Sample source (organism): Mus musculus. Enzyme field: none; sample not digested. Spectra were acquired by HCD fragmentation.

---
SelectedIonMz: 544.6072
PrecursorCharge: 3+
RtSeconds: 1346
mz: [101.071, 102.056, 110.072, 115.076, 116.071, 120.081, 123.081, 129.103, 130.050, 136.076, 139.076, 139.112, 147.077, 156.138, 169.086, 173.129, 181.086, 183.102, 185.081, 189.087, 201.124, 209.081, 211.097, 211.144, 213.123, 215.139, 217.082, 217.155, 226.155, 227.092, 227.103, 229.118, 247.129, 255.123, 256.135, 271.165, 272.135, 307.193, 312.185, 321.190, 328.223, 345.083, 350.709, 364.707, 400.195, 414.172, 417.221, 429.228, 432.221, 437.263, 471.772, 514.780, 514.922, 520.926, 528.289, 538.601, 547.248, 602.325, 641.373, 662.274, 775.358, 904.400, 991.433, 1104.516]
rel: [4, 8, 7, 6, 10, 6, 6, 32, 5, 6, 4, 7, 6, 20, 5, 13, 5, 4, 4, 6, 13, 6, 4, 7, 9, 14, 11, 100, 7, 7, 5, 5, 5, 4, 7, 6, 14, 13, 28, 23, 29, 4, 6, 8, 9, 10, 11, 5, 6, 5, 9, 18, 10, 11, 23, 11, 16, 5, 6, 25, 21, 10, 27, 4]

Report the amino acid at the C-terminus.
Alanine, written A.

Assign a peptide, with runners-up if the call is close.
1. RDQKLSELDDRADA: 99%

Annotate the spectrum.
101.071,immonium Q
102.056,immonium E
256.135,b4-17^2
272.135,b2
312.185,b5-18^2
321.190,b5^2
364.707,b6^2
400.195,b3
429.228,b7^2
432.221,y4
528.289,b4
538.601,precursor-18^3
547.248,y5
641.373,b5
662.274,y6
775.358,y7
904.400,y8
991.433,y9
1104.516,y10

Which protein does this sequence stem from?
Vesicle-associated membrane protein 1 (Vamp1, Q62442), residues 58 to 71; it is shared, with other genes numbering 2.

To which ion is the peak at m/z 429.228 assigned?
That's b7^2 at m/z 429.228, in other words the first 7 residues (RDQKLSE), charge 2+.